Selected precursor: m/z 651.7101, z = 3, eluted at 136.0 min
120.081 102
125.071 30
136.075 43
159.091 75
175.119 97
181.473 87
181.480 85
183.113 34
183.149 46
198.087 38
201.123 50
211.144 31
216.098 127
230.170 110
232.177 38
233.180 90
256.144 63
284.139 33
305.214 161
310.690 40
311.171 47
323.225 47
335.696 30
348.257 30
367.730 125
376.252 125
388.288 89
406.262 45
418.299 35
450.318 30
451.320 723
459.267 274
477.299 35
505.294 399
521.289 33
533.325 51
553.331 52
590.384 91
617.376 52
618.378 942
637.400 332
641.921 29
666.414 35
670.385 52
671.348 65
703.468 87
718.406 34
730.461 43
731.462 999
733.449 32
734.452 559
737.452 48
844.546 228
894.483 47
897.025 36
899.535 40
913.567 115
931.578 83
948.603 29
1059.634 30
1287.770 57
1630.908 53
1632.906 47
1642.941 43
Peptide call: [+304.2071]-AELLLSQC[+57.0215]PWK[+304.2071]
Estimated probability: 99%
Modified residues: a TMTpro tag on the N-terminus, carbamidomethylation on C8 and a TMTpro tag on K11
Monoisotopic mass: 1952.1050 Da
Precursor error: +1.7 ppm
Explained intensity: 72%
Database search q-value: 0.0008
Observed mass: 1952.108 Da
Order not shown by the fragments: none
Peaks accounted for:
  159.091 imm(W)
  183.113 int(LS-H2O)
  198.087 int(SQ-H2O)
  201.123 int(LS)
  216.098 int(SQ)
  256.144 int(PW-CO)
  284.139 int(PW)
  305.214 intact tag
  310.690 y2-NH3^2+
  348.257 a1
  367.730 y3^2+
  376.252 b1
  451.320 y1
  477.299 a2
  505.294 b2
  590.384 a3
  618.378 b3
  637.400 y2
  703.468 a4
  731.462 b4
  734.452 y3
  844.546 b5
  894.483 y4
  913.567 b6-H2O
  931.578 b6
  1059.634 b7

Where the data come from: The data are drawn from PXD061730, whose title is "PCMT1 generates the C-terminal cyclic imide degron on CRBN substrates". The study's record names Homo sapiens and Mus musculus. Urea lysis, reduction and alkylation, methanol-chloroform precipitation, Lys-C/trypsin digestion, TMTpro 16-plex labelling, high-pH reverse-phase fractionation into 20 pooled fractions, LC-MS/MS on an Orbitrap Eclipse. Recorded for this sample: run type: fraction series; material: hippocampus; tmt channels: wild type and Crbn knockout mice (4 each); fraction: 7. Enzyme used for proteolysis: trypsin. The instrument was Orbitrap Eclipse, and the fragmentation method was HCD.